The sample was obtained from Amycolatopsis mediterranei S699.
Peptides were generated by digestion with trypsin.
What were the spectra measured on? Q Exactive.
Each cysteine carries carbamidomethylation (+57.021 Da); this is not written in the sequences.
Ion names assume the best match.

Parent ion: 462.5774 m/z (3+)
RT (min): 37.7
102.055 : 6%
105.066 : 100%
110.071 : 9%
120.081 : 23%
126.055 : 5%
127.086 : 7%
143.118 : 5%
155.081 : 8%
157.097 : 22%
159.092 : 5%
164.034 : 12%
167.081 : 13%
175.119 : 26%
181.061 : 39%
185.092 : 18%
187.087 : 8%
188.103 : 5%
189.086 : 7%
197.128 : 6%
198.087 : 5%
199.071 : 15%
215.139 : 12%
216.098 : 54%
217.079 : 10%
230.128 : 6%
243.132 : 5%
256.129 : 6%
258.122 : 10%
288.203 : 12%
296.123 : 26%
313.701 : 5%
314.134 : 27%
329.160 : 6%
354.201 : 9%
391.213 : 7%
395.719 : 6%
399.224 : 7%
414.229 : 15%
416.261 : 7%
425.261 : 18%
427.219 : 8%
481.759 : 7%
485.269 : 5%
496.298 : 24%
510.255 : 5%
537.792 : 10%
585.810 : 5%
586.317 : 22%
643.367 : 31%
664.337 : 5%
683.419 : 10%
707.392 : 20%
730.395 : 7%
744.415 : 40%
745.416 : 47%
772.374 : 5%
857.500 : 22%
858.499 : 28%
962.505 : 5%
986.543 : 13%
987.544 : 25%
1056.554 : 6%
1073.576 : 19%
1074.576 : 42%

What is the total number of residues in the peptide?
The peptide is 12 residues long.

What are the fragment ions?
102.06 imm. E; 110.07 imm. H; 120.08 imm. F; 175.12 y1; 188.10 a2; 198.09 b2-H2O; 199.07 b2-NH3; 216.10 b2; 288.20 y2; 296.12 b3-NH3; 314.13 internal PSE; 425.26 y3; 427.22 internal PSEL; 496.30 y4; 585.81 y10²⁺; 643.37 y5; 744.42 y6; 857.50 y7; 986.54 y8; 1056.55 y9-NH3; 1073.58 y9

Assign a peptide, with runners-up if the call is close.
SQPSELTFAHLR 0.99

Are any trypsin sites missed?
Missed sites: 0.

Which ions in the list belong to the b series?
b2.

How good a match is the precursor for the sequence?
Theory gives m/z 462.5772; the error is then +0.3 ppm.

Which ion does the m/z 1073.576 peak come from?
That's y9 at m/z 1073.576, in other words the last 9 residues (SELTFAHLR), charge 1+.